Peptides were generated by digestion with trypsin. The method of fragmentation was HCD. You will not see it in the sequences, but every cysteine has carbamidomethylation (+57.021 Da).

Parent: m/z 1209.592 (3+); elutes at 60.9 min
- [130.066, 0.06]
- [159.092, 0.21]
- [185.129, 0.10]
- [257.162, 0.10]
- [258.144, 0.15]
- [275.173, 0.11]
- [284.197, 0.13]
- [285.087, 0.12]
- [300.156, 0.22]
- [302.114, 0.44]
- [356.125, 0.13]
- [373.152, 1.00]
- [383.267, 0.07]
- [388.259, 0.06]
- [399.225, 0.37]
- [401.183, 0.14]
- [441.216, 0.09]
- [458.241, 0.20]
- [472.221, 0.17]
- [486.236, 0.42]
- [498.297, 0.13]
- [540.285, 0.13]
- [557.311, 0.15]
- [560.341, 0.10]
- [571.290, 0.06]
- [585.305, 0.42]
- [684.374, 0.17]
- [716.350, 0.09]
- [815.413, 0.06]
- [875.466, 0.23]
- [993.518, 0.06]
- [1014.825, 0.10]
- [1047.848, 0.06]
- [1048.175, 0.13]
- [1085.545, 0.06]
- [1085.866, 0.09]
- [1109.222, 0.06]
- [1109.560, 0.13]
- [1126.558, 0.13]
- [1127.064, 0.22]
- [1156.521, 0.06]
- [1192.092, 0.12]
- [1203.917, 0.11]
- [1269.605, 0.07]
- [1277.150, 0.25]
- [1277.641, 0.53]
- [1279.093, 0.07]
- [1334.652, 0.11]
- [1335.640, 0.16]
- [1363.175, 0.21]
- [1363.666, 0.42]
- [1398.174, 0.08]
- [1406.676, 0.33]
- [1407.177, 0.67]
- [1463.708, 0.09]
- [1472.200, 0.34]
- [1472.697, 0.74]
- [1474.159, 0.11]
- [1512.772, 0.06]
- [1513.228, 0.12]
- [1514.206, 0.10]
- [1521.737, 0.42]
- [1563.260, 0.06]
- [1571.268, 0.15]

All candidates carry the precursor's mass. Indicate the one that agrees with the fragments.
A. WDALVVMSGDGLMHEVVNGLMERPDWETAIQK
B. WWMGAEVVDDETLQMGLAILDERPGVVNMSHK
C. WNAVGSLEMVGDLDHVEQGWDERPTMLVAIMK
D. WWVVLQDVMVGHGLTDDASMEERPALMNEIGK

Choose A, WDALVVMSGDGLMHEVVNGLMERPDWETAIQK. Totals of matched b and y ions: 20 for A, 4 for B, 0 for C and 3 for D.

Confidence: confident
Fragment assignments:
b3: 373.15
y26^2+ isotope: 1472.70
y25^2+ isotope: 1407.18
y22^2+ isotope: 1277.64
b2: 302.11
y27^2+: 1521.74
y24^2+ isotope: 1363.67
b5: 585.31
b4: 486.24
int DALV: 399.23
y26^2+: 1472.20
y25^2+: 1406.68
y22^2+: 1277.15
y7: 875.47
int DAL: 300.16
y19^2+ isotope: 1127.06
imm. W: 159.09
y24^2+: 1363.18
a4: 458.24
b6: 684.37
y2-NH3: 258.14
y28^2+: 1571.27
a5: 557.31
int ALV: 284.20
y30^3+ isotope: 1109.56
y19^2+: 1126.56
y20^2+: 1192.09
y27-NH3^2+: 1513.23
y23^2+: 1334.65
precursor-NH3^3+: 1203.92
y2: 275.17
int AL: 185.13
y5: 560.34
y2-H2O: 257.16
y25-NH3^2+: 1398.17
int ALVV: 383.27
y3: 388.26
y17^2+: 993.52
b7: 815.41
y30^3+: 1109.22
y29^3+: 1085.55